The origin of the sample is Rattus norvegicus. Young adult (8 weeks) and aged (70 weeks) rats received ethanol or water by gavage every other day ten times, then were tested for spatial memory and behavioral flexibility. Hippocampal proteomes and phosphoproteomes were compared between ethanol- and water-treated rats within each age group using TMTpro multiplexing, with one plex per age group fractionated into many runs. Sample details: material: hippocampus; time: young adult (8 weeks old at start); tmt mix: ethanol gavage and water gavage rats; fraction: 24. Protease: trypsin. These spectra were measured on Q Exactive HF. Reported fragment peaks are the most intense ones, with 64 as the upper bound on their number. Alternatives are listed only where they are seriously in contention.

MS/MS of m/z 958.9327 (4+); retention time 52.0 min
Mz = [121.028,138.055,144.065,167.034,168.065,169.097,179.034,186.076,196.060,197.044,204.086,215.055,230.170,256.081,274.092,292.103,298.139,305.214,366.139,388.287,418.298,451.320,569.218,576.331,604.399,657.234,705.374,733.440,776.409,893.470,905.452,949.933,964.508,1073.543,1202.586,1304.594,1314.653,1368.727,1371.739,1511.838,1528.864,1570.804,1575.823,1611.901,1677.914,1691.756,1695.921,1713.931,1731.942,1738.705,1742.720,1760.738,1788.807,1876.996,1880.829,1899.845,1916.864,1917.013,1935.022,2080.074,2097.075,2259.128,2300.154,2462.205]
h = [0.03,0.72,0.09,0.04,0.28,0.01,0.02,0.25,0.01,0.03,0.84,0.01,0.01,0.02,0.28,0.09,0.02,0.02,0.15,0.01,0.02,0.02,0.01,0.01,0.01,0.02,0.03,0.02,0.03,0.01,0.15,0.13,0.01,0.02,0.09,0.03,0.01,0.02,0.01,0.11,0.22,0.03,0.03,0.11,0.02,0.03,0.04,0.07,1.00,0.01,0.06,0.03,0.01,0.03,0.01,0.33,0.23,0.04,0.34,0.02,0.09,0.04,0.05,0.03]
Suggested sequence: [TMTpro]-LSVEC[Carbamidomethyl]ANK[TMTpro], glycosylated (about 2304 Da of glycan, composition uncertain)
P(correct): 90%
Competing matches: none in contention
Observed mass: 3831.702 Da
Annotation: 1731.942 is Y1, 204.086 is HexNAc, 138.055 is HexNAc fragment, 1935.022 is Y2, 274.092 is NeuAc-H2O, 168.065 is HexNAc-2H2O, 186.076 is HexNAc-H2O, 1916.864 is precursor 2+, 1528.864 is Y0, 366.139 is HexHexNAc, 144.065 is HexNAc fragment, 2097.075 is Y3, 292.103 is NeuAc, 2259.128 is Y4, 451.320 is y1, 418.298 is b1, 733.440 is b4, 657.234 is HexHexNAcNeuAc, 305.214 is whole tag, 964.508 is b6, 604.399 is b3, 893.470 is b5